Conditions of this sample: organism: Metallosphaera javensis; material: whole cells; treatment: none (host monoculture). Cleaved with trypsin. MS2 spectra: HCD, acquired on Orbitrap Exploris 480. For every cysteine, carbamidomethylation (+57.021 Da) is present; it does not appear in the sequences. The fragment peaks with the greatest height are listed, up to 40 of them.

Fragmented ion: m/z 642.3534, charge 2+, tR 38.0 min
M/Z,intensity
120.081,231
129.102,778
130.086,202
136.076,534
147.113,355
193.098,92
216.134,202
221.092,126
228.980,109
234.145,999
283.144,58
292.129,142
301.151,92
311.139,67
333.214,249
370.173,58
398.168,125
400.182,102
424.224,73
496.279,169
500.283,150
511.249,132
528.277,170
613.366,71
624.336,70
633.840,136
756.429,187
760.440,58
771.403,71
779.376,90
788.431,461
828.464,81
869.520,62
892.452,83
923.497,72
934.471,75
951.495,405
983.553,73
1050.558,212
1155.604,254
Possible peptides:
1) KGDNIIFYVSK, 99%
Precursor mass error: +0.1 ppm
Intensity explained: 89%
Bonds covered: 8 of 10
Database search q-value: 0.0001
Ion assignments: 147.113 y1+; 234.145 y2+; 333.214 y3+; 496.279 y4+; 756.429 y6+; 869.520 y7+; 983.553 y8+; 1155.604 y10+; 301.151 b3+; 528.277 b5+; 788.431 b7+; 951.495 b8+; 1050.558 b9+; 129.102 y1-H2O+; 130.086 y1-NH3+; 216.134 y2-H2O+; 283.144 b3-H2O+; 398.168 b4-NH3+; 511.249 b5-NH3+; 624.336 b6-NH3+; 771.403 b7-NH3+; 934.471 b8-NH3+; 500.283 a5+; 760.440 a7+; 923.497 a8+; 633.840 prec-NH3++; 311.139 int. FY; 400.182 int. GDNI; 424.224 int. IFY; 120.081 immonium F; 136.076 immonium Y